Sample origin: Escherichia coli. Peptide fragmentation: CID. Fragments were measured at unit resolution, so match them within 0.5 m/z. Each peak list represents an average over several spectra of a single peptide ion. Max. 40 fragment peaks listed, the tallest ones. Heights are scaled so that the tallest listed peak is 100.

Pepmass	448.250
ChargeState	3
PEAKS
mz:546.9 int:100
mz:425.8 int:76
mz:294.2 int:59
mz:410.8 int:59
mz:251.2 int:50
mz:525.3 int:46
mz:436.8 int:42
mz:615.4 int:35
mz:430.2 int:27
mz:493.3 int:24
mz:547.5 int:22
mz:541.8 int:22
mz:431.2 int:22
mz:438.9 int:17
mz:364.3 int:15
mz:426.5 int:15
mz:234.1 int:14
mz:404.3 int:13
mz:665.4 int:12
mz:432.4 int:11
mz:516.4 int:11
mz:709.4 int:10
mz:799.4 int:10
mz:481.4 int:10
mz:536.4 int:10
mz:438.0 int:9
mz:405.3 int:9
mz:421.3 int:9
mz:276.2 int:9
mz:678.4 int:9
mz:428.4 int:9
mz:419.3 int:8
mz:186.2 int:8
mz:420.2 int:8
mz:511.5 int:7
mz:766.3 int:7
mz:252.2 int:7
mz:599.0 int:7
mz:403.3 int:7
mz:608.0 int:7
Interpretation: LHLEGKELEFK
Chance of being right: 0.99
PTMs: none
Elemental formula: C62H99N15O18
Calculated mass: 1341.7293 Da
Matched intensity: 63%
Bond coverage: 8 of 10
Protein: Small ribosomal subunit protein bS1 (rpsA, P0AG67)
Taxon: Escherichia coli
Peak annotations: 294.2 is y2+ | 536.4 is y4+ | 665.4 is y5+ | 425.8 is y7++ | 546.9 is y9++ | 615.4 is y10++ | 410.8 is y10+++ | 251.2 is b2+ | 364.3 is b3+ | 493.3 is b4+ | 678.4 is b6+ | 404.3 is b7++ | 525.3 is b9++ | 599.0 is b10++ | 481.4 is y8-H2O++ | 516.4 is b9-H2O++